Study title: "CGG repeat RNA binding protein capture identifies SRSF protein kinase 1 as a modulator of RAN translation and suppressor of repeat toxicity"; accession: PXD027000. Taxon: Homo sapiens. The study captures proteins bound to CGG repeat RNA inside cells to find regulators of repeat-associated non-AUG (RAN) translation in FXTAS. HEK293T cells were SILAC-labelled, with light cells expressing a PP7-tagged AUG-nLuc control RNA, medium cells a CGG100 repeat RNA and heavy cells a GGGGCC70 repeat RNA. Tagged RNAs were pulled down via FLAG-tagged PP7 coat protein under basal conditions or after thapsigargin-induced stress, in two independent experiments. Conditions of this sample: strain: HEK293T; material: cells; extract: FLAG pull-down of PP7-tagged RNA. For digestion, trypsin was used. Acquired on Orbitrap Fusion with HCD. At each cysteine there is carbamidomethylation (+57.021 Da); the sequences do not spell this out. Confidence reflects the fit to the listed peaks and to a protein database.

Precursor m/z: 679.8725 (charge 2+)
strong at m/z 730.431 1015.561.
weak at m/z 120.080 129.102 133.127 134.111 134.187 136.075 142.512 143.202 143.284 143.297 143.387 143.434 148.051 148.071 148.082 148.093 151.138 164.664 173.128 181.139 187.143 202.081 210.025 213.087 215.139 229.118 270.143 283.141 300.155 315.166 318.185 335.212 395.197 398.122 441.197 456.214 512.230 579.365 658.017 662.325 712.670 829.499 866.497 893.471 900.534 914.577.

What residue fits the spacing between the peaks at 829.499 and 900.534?
The spacing comes out at 71.035. That corresponds to alanine (A), residue mass 71.037.

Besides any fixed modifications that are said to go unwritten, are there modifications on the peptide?
Affirmative: a heavy SILAC label on R13.

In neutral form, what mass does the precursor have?
1357.730 Da, found by subtracting 1.00728 from the m/z and multiplying the difference by 2.

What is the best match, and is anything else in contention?
ETIDAVPNAIPGR(+6)
Estimated confidence: 99%

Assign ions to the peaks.
181.139  y1
187.143  internal TI-CO
213.087  b2-H2O
215.139  internal TI
229.118  internal ID
283.141  internal PNA
300.155  internal IDA
318.185  y3-NH3
335.212  y3
441.197  b4-H2O
512.230  b5-H2O
730.431  y7
829.499  y8
900.534  y9
1015.561  y10

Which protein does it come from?
BUB3-interacting and GLEBS motif-containing protein ZNF207 (ZNF207, O43670), residues 60 to 72.